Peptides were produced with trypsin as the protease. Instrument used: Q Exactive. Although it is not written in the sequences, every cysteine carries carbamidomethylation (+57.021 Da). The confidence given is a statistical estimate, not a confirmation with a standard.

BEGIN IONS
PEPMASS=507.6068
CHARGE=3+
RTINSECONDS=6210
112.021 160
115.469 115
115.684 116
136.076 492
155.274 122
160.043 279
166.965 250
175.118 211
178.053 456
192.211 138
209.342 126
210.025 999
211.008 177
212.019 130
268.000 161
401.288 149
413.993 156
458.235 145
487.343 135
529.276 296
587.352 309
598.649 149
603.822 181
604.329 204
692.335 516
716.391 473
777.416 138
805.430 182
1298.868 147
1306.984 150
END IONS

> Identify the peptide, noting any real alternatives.
1. RVSDAYLEADILR (prob. 99%)

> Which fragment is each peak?
136.076 -> Imm-Y, 175.118 -> y1, 401.288 -> y3, 458.235 -> b4, 529.276 -> b5, 587.352 -> y5, 692.335 -> b6, 716.391 -> y6, 805.430 -> b7

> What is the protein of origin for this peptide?
Putative guide RNA associated protein, GAP1 (C4B63_9g321, A0A2V2VT85, Trypanosoma cruzi), residues 359 to 371 (not unique: other genes encoding it, 3).

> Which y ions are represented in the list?
y1, y3, y5 and y6.

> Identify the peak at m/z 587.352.
It is y5 at m/z 587.352: the last 5 residues (ADILR), charge 1+.

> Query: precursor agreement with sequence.
The mass error is -0.6 ppm, as the calculated m/z is 507.6071.